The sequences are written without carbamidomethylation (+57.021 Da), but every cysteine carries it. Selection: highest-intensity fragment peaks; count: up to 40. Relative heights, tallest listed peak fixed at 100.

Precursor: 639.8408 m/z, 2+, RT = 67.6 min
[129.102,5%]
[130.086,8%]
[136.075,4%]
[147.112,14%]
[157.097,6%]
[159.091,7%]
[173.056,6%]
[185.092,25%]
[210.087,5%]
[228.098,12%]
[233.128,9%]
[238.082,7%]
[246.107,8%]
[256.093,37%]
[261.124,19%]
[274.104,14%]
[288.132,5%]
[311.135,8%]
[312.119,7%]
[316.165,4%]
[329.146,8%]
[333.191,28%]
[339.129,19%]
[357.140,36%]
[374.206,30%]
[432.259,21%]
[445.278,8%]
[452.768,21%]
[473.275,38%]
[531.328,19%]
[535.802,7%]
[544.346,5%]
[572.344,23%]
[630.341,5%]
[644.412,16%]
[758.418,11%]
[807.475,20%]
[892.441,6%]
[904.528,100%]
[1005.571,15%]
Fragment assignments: 129.10 = y1-H2O | 130.09 = y1-NH3 | 136.08 = Imm-Y | 147.11 = y1 | 159.09 = Imm-W | 173.06 = b2 | 233.13 = internal PY-CO | 246.11 = a3 | 256.09 = b3-H2O | 261.12 = internal PY | 274.10 = b3 | 316.17 = y2-NH3 | 333.19 = y2 | 357.14 = b4-H2O | 374.21 = internal PYI | 432.26 = y3 | 452.77 = y7++ | 473.28 = internal PYIV | 531.33 = y4 | 572.34 = internal PYIVV | 644.41 = y5 | 758.42 = internal PYIVVW | 807.48 = y6 | 904.53 = y7 | 1005.57 = y8
Possible sequences:
* DGTTPYIVVWK (confidence 0.99)
Calculated monoisotopic mass: 1277.6656 Da
Protein: Translationally-controlled tumor protein homolog (SMACR_08885, A0A8S9A393)
Species: Sordaria macrospora
Precursor neutral mass: 1277.667 Da
Residues whose order the peaks leave open: D1-G2

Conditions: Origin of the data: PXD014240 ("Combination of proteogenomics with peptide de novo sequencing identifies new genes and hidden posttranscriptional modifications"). The sample derives from Sordaria macrospora. Sample conditions: strain: R19027 (wild type); genotype: wild type; genome: PRJNA391581; material: mycelium; time: 7 days; medium: BMM liquid medium; method: trypsin digestion, pH 8. Protease for the digest: trypsin.